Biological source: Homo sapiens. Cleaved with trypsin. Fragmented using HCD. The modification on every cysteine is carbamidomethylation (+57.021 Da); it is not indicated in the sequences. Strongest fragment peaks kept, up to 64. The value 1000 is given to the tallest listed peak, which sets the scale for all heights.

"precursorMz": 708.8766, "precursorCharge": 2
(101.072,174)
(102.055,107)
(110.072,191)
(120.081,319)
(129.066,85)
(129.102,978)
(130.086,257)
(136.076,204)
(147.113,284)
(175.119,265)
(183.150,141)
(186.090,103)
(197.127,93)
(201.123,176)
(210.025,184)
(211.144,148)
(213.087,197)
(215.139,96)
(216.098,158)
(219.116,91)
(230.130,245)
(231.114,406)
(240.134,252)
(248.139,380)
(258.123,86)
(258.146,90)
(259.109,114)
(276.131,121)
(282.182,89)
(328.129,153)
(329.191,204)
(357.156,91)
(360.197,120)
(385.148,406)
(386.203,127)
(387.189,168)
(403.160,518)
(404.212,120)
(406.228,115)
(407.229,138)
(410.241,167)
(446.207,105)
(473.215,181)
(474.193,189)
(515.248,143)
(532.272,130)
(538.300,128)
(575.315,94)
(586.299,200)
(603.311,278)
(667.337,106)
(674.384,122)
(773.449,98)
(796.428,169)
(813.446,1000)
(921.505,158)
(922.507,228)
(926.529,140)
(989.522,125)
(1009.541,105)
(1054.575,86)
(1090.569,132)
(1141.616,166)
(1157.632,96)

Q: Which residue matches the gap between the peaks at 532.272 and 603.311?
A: A residue mass of 71.037, that of alanine (A), matches the observed gap of 71.039.

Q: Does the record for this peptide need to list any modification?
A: No.

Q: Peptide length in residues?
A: The peptide is 13 residues long.

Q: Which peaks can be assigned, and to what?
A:
y_1 +K 147.113
y_3 +QE 404.212
y_4 +Q 532.272
y_5 +A 603.311
y_7 +PL 813.446
y_7(2+) 407.229
y_8 +L 926.529
y_10 +GA 1054.575
b_2 +QF 276.131
b_11 1141.616
y_1-H2O 129.102
y_1-NH3 130.086
y_2-H2O 258.146
y_3-H2O 386.203
y_3-NH3 387.189
y_4-NH3 515.248
b_2-H2O 258.123
b_2-NH3 259.109
b_4-NH3 403.160
b_5-H2O 473.215
b_5-NH3 474.193
b_6-H2O 586.299
b_8-H2O 796.428
a_1 101.072
a_2 248.139
GA internal 129.066
LP-CO internal 183.150
LP internal 211.144
SGA internal 216.098
ALP internal 282.182
PLAQ internal 410.241
PLAQQ internal 538.300
PLAQQE internal 667.337
E immonium 102.055
F immonium 120.081

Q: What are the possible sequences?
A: QFSGALPLAQQEK
Probability correct: 99%
Alternatives: -

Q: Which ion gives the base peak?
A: m/z 813.446 is assigned as y_7, that is, the last 7 residues (PLAQQEK), charge 1+.